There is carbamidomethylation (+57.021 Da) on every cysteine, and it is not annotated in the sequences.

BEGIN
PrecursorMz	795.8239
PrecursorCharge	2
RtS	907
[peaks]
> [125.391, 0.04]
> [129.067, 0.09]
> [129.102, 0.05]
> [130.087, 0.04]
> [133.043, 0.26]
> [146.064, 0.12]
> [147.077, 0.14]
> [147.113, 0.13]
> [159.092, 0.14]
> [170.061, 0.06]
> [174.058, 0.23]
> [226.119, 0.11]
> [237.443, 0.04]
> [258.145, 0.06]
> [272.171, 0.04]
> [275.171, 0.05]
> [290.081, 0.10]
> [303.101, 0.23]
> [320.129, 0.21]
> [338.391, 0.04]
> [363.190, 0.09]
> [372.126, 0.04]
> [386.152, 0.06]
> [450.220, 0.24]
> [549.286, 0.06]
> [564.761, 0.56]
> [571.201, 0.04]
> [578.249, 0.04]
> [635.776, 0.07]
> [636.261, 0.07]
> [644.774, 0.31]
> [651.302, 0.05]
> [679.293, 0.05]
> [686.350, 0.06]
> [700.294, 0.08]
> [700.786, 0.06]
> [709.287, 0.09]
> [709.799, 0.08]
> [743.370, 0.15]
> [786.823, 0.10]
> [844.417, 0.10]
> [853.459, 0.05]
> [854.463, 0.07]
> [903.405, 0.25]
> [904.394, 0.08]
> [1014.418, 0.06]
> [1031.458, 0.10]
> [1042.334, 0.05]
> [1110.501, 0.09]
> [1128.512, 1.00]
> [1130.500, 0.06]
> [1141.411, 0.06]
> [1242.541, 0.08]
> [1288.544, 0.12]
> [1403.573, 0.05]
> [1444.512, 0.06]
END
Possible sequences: {"[+42.0106]-MECPQCGHVSSEK": "99%"}
Elemental formula: C62H99N19O24S3; Error: +3.8 ppm; Intensity explained: 76%; Bond coverage: 11 of 12; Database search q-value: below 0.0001
Fragment ions: 147.113 y1 +K, 363.190 y3 +SE, 450.220 y4 +S, 549.286 y5 +V, 686.350 y6 +H, 743.370 y7 +G, 903.405 y8 +C, 1031.458 y9 +Q, 1128.512 y10 +P, 564.761 y10²⁺, 1288.544 y11 +C, 644.774 y11²⁺, 709.287 y12²⁺ +E, 174.058 b1 +[+42.0106]-M, 303.101 b2 +E, 1042.334 b8, 1141.411 b9 +V, 1444.512 b12 +SSE, 129.102 y1-H2O, 130.087 y1-NH3, 258.145 y2-H2O, 1014.418 y9-NH3, 1110.501 y10-H2O, 635.776 y11-H2O²⁺, 636.261 y11-NH3²⁺, 700.294 y12-H2O²⁺, 700.786 y12-NH3²⁺, 146.064 a1, 786.823 p-H2O²⁺, 226.119 internal PQ, 290.081 internal EC, 386.152 internal CPQ, 133.043 immonium C(cam)

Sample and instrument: The sample analysed here came from Mus musculus. Recorded for this sample: material: primary myoblasts; genotype: floxed control (Tnf flox); time: 2 days differentiation; extract: nuclear protein fraction. enzyme=trypsin. Setup: Orbitrap Exploris 480, HCD.